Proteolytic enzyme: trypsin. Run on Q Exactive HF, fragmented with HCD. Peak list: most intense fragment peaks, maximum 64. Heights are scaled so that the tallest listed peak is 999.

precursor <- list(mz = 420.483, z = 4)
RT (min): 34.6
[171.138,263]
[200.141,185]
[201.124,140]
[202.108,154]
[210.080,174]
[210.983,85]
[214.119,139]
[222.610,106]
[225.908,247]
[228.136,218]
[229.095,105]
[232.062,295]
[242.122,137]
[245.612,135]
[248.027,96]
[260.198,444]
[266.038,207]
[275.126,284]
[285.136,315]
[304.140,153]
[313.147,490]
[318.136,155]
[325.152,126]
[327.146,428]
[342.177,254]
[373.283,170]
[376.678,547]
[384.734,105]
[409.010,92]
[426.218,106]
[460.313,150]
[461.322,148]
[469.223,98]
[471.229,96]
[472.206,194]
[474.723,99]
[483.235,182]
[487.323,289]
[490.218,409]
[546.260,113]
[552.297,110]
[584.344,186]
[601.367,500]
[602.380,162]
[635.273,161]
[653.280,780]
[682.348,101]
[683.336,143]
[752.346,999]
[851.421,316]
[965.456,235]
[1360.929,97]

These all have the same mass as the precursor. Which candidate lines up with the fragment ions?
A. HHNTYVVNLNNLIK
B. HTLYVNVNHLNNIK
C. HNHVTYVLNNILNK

Answer A: HHNTYVVNLNNLIK. Matches among the b and y ions: 15 for A, 2 for B and 6 for C.

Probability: 99%
Peaks accounted for:
200.141: internal-NL-CO
214.119: internal-VN
228.136: internal-NL
229.095: internal-NN
245.612: b4^2
260.198: y2
275.126: b2
318.136: b5-H2O^2
327.146: b5^2
342.177: internal-NLN
373.283: y3
376.678: b6^2
426.218: b7^2
472.206: b4-H2O
474.723: b8-NH3^2
483.235: b8^2
487.323: y4
490.218: b4
584.344: y5-NH3
601.367: y5
635.273: b5-H2O
653.280: b5
752.346: b6
851.421: b7
965.456: b8